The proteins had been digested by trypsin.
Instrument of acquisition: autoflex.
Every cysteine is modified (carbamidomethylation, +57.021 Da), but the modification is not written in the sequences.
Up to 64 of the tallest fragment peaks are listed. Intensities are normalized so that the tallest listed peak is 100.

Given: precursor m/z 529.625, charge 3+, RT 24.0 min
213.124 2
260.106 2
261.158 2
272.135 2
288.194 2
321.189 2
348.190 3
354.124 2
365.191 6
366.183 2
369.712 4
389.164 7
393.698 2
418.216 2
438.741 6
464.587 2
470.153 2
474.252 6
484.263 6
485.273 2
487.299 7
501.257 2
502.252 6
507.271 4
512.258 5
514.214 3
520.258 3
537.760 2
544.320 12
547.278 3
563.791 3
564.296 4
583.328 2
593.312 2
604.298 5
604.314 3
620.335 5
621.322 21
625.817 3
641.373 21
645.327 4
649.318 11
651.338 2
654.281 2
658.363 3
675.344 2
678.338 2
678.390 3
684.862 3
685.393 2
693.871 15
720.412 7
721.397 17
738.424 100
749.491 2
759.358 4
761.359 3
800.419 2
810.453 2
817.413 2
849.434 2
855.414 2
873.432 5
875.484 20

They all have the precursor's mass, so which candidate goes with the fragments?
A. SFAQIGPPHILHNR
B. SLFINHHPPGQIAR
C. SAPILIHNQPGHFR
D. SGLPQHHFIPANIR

B, i.e. SLFINHHPPGQIAR.

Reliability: 99%
Identified fragments: y4 487.299; y5 +G 544.320; y6 +P 641.373; y6^2 321.189; y7 +P 738.424; y7^2 369.712; y8 +H 875.484; y10^2 +NH 563.791; y11^2 +I 620.335; y12^2 +F 693.871; b3 +SLF 348.190; b7 849.434; y7-NH3 721.397; internal-LF 261.158; internal-INH 365.191; internal-NHH 389.164; internal-INHH 502.252; internal-FINH 512.258